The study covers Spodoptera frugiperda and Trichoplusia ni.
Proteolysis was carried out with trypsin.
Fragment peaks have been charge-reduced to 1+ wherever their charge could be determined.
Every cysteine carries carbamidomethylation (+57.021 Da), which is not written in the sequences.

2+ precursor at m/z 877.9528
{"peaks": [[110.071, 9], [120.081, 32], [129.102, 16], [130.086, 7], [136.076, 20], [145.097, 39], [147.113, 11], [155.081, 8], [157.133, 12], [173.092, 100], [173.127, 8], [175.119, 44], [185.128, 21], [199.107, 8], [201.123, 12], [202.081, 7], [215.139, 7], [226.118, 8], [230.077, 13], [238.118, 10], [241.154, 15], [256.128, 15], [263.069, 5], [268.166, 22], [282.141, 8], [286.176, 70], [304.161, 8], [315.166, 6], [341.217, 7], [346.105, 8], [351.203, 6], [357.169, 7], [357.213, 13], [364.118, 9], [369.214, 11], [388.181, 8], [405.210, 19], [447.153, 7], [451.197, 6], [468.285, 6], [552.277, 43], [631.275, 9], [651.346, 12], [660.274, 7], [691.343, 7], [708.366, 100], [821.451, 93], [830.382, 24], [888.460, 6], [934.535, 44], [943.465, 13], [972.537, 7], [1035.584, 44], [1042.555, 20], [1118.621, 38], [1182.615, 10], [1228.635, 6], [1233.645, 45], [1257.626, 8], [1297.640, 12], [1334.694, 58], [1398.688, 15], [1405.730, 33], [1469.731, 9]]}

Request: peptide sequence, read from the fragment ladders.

The precursor sits at m/z 877.9528 with charge 2+, so the neutral mass is 1753.891 Da.

Stepping through the y ions from the C-terminus, beginning from water plus a proton (19.018):
y1 175.119: +156.101 = R
y2 304.161: +129.042 = E
y3 405.210: +101.049 = T
y4 552.277: +147.067 = F
y5 651.346: +99.069 = V
y6 708.366: +57.020 = G
y7 821.451: +113.085 = L/I
y8 934.535: +113.084 = L/I
y9 1035.584: +101.049 = T
y10 1182.615: +147.031 = M(+15.99)
y11 1297.640: +115.025 = D
y12 1398.688: +101.048 = T
y13 1469.731: +71.043 = A
The whole peptide (MH+) lies 285.17 above the last y ion, matching a gap that may be V + W (this step gives no order)

b ions in order from the N-terminus, measured from a proton (1.007):
b2 173.092: +172.085 = a gap that may be A + T (this step gives no order)
b3 286.176: +113.084 = L/I
b4 357.213: +71.037 = A

Result: [gap 172.085]LATDM[Oxidation]TLLGVFTER, incomplete where a mass is shown. L stands for leucine or isoleucine, which have the same mass.

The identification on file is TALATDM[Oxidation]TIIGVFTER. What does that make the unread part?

172.085 Da is TA, whose residues add up to 172.085.
Whole peptide: calculated 1753.892 Da, measured 1753.891.

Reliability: 0.99
Assigned peaks:
* 708.366 = y6
* 173.092 = b2
* 821.451 = y7
* 286.176 = b3
* 1334.694 = y12-CH4SO
* 1233.645 = y11-CH4SO
* 175.119 = y1
* 934.535 = y8
* 1035.584 = y9
* 552.277 = y4
* 145.097 = a2
* 1118.621 = y10-CH4SO
* 1405.730 = y13-CH4SO
* 120.081 = immonium F
* 268.166 = b3-H2O
* 185.128 = int AL
* 405.210 = y3
* 1398.688 = y12
* 357.213 = b4
* 651.346 = y5
* 157.133 = int AL-CO
* 1297.640 = y11
* 1182.615 = y10
* 1469.731 = y13
* 364.118 = int TDM[Oxidation]
* 304.161 = y2
* 155.081 = b2-H2O
* 388.181 = y3-NH3
* 346.105 = int TDM[Oxidation]-H2O
* 691.343 = y6-NH3
* 215.139 = int TI
* 263.069 = int DM[Oxidation]